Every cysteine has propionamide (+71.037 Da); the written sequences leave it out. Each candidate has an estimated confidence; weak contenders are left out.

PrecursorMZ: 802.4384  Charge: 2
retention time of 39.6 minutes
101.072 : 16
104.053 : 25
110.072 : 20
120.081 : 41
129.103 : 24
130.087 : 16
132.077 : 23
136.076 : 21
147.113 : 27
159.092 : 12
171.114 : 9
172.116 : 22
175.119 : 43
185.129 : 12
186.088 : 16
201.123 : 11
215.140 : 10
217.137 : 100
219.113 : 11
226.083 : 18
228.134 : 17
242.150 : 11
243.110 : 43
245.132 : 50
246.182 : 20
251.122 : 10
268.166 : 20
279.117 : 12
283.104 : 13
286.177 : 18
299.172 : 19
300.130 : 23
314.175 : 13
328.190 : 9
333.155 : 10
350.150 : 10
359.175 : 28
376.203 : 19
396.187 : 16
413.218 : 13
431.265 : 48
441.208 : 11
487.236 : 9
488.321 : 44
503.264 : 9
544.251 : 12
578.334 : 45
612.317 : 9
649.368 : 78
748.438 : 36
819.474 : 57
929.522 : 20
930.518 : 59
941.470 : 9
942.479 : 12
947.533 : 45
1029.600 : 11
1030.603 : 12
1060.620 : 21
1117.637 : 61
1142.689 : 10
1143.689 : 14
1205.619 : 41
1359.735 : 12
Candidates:
#1 MLNQGLQAVAFGQVK [high]
Molecular formula: C71H118N20O20S
Mass error: +4.4 ppm
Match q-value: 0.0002
Measured neutral mass: 1602.862 Da
Residues the ladder does not order: M1-L2, G12-Q13
Fragment annotation:
217.137 → a2
649.368 → y6
1117.637 → y11
819.474 → y8
245.132 → b2
431.265 → y4
578.334 → y5
947.533 → y9
243.110 → int(NQ)
120.081 → Imm-F
748.438 → y7
359.175 → b3
147.113 → y1
104.053 → Imm-M
129.103 → y1-18
300.130 → int(NQG)
1060.620 → y10
246.182 → y2
299.172 → int(QGL)
228.134 → int(LN)
101.072 → Imm-Q
186.088 → int(QG)
130.087 → y1-17
413.218 → int(LNQG)
1359.735 → y13
544.251 → b5
219.113 → int(AF)
242.150 → int(LQ)
333.155 → int(FGQ)
487.236 → b4
171.114 → int(GL)

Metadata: The peptides result from digestion with trypsin. Spectra were acquired on Q Exactive.